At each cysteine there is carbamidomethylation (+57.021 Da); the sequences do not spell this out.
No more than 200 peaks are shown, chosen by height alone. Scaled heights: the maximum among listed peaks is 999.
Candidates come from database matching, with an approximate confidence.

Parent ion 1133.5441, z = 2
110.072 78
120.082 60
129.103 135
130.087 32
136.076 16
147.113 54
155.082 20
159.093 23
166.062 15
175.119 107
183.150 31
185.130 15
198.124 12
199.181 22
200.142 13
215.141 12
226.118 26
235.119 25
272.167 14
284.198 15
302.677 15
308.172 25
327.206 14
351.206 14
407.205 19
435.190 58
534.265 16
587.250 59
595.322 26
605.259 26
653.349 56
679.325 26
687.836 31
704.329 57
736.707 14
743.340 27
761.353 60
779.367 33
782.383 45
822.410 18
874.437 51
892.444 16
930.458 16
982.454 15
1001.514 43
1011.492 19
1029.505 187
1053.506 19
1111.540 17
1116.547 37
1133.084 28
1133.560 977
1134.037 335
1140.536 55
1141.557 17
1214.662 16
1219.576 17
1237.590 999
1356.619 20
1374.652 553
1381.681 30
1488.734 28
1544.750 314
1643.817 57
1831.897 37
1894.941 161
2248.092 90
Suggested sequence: ATFDSTVGIHPSAAEEFVTMR
Assignment confidence: very strong
Chemical formula: C99H152N26O33S | Calculated monoisotopic mass: 2265.0736 Da | Bonds covered: 13 of 20 | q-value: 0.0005 | From protein: Glutathione reductase (LOC100823986, I1IDS6) | Location: 461-481 | Protein's organism: Brachypodium distachyon | Order taken from the database: A1-D4, S5-T6, A14-E15, F17-V18, T19-M20
Marked peaks:
ion	m/z
y1	175.119
y3	407.205
y5	653.349
y6	782.383
y8	982.454
y9	1053.506
y10	1140.536
y11	1237.590
y12	1374.652
y12^2	687.836
y14	1544.750
y15	1643.817
y15^2	822.410
y17	1831.897
b4	435.190
b8	779.367
b9	892.444
b10	1029.505
b18^2	930.458
y11-H2O	1219.576
y12-H2O	1356.619
y12-NH3^2	679.325
b2-H2O	155.082
b6-H2O	605.259
b7-H2O	704.329
b8-H2O	761.353
b9-H2O	874.437
b10-H2O	1011.492
int(HP)	235.119
int(GIH)	308.172
immonium H	110.072
immonium F	120.082

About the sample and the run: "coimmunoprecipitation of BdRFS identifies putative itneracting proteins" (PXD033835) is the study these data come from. The specimen is from Brachypodium distachyon. Recorded for this sample: material: leaf; health: healthy; extract: co-immunoprecipitation eluate, in-gel trypsin digest. The proteins were cleaved with trypsin. Recorded on Q Exactive HF. Processing: isotope clusters collapsed and converted to charge 1; other peaks left as measured.